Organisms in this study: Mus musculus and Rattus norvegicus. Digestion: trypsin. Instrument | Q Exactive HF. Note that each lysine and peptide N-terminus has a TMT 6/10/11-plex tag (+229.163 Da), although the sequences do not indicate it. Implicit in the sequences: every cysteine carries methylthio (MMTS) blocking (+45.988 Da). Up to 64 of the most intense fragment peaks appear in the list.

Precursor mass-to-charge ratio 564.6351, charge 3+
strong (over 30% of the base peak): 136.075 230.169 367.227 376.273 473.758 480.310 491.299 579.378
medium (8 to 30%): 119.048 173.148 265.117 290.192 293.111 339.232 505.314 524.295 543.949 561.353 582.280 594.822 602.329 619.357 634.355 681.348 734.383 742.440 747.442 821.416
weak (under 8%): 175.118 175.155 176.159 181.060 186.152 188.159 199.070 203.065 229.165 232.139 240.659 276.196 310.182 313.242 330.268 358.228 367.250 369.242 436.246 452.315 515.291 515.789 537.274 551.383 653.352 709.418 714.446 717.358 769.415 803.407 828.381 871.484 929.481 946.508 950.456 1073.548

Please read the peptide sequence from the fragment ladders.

The precursor at m/z 564.6351, charge 3+, has a neutral mass of 1690.883 Da.

The y-ion series, read from the C-terminus, with a start of 19.018 (water plus a proton):
y1 376.273: +357.255 = K(+229.16)
y2 491.299: +115.026 = D
y3 619.357: +128.058 = Q
y4 734.383: +115.026 = D
y5 821.416: +87.033 = S
y6 950.456: +129.040 = E
Mass difference, last y ion to MH+: 741.43 = an unresolved gap

b series, read from the N-terminus, starting from a proton (1.007):
b1 367.227: +366.220 = H with the terminal +229.16
b2 480.310: +113.083 = L/I
b3 579.378: +99.068 = V
b4 742.440: +163.062 = Y
b5 871.484: +129.044 = E
b7 1073.548: +202.064 = possibly A + M, or D + S
From the end of the b ladder to the whole peptide (MH+, less water): 600.33 = an unresolved gap

Assigned peptide HLVYESDQDK, theoretical mass 1690.893 Da. The ladders do not distinguish L from I.

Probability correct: 99%
Explained peaks: 136.08 imm(Y), 203.07 internal SD, 230.17 whole tag, 240.66 b2^2, 265.12 internal YE-28, 290.19 b3^2, 293.11 internal YE, 310.18 y3^2, 339.23 a1, 367.23 b1, 376.27 y1, 436.25 b5^2, 452.32 a2, 480.31 b2, 491.30 y2, 537.27 b7^2, 551.38 a3, 579.38 b3, 602.33 y3-17, 619.36 y3, 714.45 a4, 717.36 y4-17, 734.38 y4, 742.44 b4, 803.41 y5-18, 821.42 y5, 871.48 b5, 950.46 y6, 1073.55 b7